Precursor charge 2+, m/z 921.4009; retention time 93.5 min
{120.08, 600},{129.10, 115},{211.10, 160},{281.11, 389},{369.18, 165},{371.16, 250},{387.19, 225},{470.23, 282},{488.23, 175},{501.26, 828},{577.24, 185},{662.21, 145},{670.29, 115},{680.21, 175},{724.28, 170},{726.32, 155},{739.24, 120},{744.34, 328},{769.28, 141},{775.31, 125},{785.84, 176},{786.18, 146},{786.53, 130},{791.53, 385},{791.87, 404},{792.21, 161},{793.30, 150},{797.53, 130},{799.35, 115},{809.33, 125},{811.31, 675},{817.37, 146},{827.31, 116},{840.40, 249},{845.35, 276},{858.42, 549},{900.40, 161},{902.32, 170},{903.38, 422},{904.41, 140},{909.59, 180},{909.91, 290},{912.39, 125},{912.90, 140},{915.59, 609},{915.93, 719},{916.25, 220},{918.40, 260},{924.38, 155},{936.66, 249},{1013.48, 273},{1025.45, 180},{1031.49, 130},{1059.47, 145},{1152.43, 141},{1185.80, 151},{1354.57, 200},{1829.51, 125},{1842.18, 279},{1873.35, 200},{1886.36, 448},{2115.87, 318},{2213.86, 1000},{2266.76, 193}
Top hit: DVSSVAEETISM(+15.99)GSDGEL
Probability correct: 90%
Backbone bonds with an ion: 6 of 17
Order not shown by the fragments: D1-V5, A6-E8, G13-L18
Labelled peaks:
- 371.16: b4-H2O
- 387.19: int SVAE
- 470.23: b5-H2O
- 488.23: b5
- 577.24: y6
- 670.29: b7-H2O
- 724.28: y7
- 793.30: y8-H2O
- 799.35: b8-H2O
- 811.31: y8
- 817.37: b8
- 900.40: b9-H2O
- 912.39: prec-H2O 2+
- 912.90: prec-NH3 2+
- 918.40: b9
- 924.38: y9
- 1013.48: b10-H2O
- 1025.45: y10
- 1031.49: b10
- 1354.57: y13

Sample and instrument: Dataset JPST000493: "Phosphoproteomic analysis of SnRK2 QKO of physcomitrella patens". Sample conditions: organism: Physcomitrella patens. Protein cleavage by trypsin. The mass spectrometer used for acquisition was TripleTOF 5600.